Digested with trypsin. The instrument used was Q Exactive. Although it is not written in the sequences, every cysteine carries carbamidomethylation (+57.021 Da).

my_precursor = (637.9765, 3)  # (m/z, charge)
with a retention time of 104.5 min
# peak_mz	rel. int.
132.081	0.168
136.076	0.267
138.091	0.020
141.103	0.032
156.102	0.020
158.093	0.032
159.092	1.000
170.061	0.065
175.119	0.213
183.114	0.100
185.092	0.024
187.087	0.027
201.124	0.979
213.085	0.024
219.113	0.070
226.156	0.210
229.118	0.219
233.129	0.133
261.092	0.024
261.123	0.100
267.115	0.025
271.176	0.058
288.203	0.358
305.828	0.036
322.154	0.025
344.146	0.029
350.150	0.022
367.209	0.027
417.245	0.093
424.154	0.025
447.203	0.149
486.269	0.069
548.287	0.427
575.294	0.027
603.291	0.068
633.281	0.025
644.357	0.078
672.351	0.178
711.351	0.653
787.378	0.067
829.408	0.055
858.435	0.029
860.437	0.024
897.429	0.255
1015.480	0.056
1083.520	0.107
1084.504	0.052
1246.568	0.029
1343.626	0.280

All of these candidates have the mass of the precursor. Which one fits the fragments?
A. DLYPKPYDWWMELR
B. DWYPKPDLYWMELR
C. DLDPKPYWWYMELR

Choice C (DLDPKPYWWYMELR).

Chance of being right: 0.99
Fragment matches:
- immonium Y, 136.08
- y1-NH3, 158.09
- immonium W, 159.09
- y1, 175.12
- DP-CO internal, 185.09
- a2, 201.12
- DP internal, 213.09
- PK internal, 226.16
- b2, 229.12
- PY-CO internal, 233.13
- ME internal, 261.09
- PY internal, 261.12
- y2-NH3, 271.18
- y2, 288.20
- YW-CO internal, 322.15
- b3, 344.15
- YW internal, 350.15
- y3, 417.25
- YME internal, 424.15
- PYW internal, 447.20
- PKPY internal, 486.27
- y4, 548.29
- KPYW internal, 575.29
- PYWW internal, 633.28
- PKPYW internal, 672.35
- y5, 711.35
- b7, 829.41
- PKPYWW internal, 858.44
- y6, 897.43
- b8, 1015.48
- y8, 1246.57
- y9, 1343.63